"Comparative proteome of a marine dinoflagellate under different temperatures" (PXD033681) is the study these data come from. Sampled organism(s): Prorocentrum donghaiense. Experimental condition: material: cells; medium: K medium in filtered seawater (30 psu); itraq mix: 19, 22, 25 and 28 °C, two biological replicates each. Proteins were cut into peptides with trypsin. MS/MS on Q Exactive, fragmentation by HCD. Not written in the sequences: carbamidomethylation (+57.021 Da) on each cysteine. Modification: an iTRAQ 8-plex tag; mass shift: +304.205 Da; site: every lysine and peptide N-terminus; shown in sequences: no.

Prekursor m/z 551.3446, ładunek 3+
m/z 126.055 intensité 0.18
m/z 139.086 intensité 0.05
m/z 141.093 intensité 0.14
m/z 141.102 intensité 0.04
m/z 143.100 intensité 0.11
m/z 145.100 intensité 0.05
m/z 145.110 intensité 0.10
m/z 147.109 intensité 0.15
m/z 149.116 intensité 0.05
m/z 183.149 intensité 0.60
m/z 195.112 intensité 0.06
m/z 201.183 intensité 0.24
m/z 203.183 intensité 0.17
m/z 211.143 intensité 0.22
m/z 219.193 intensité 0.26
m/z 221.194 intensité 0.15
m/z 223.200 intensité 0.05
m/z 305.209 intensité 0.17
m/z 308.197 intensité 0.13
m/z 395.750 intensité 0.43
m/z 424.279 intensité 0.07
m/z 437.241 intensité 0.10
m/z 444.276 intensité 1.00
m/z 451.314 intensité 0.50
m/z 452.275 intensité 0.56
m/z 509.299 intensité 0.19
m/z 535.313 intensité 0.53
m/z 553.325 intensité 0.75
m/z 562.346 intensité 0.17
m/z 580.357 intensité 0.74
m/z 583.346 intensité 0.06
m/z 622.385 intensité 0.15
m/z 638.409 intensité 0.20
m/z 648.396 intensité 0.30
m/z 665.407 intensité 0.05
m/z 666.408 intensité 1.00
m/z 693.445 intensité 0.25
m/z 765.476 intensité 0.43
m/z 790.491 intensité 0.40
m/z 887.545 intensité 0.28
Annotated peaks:
mz,ion
183.149,PL-CO internal
195.112,PP internal
211.143,PL internal
305.209,whole tag
308.197,PPL internal
395.750,y4 2+
424.279,a1
444.276,y5 2+
451.314,y1
452.275,b1
535.313,b2-H2O
553.325,b2
562.346,y2-H2O
580.357,y2
638.409,a3
648.396,b3-H2O
666.408,b3
693.445,y3
765.476,b4
790.491,y4
887.545,y5
Proposed peptide: FTLVPPLEK
Confidence: 99%
Alternative assignments: -
Formula: C65[13C]14H130N16[15N]2O19 | Calculated mass: 1651.0170 Da | Share of listed intensity explained: 79% | Backbone bonds with an ion: 8 of 8 | Order taken from the database: none